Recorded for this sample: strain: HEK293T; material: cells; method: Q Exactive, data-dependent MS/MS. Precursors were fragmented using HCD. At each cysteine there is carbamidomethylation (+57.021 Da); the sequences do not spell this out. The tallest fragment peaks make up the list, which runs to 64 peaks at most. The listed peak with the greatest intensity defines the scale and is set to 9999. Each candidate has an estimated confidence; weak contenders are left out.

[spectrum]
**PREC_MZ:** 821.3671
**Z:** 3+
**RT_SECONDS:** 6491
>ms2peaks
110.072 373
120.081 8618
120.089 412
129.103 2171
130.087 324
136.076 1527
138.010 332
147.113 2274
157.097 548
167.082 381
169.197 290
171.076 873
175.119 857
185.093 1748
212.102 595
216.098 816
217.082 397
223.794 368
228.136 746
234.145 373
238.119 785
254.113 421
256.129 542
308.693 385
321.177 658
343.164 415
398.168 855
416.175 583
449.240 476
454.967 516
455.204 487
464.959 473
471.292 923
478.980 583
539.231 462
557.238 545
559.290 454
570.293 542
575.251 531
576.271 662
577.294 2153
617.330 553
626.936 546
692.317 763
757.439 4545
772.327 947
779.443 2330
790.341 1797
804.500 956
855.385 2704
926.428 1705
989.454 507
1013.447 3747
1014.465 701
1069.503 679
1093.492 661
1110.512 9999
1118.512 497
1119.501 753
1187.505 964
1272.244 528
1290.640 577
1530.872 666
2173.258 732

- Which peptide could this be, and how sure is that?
  QSPGTSMTPSSGSFPSAYDQQSSK - confident, 99%

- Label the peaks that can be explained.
  120.081: imm(F)
129.103: y1-H2O
130.087: y1-NH3
136.076: imm(Y)
147.113: y1
157.097: int SP-CO
167.082: int SP-H2O
185.093: int SP
216.098: b2
234.145: y2
238.119: int PGT-H2O
256.129: int PGT
321.177: y3
343.164: int SPGT
416.175: int PSSGS
449.240: y4
455.204: y8-NH3++
559.290: y5-H2O
575.251: int PGTSMT
577.294: y5
692.317: y6
772.327: b8-H2O
790.341: b8
855.385: y7
926.428: y8
1013.447: y9
1093.492: y10-NH3
1110.512: y10
1187.505: b13-H2O

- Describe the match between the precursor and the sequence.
  Calculated m/z: 821.3641; error: +3.7 ppm.

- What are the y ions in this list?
  y1, y2, y3, y4, y5, y6, y7, y8, y9 and y10.

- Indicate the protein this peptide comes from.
  Phosphorylase b kinase regulatory subunit alpha, skeletal muscle isoform (PHKA1, P46020), residues 1024 to 1047.

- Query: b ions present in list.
  b2 and b8.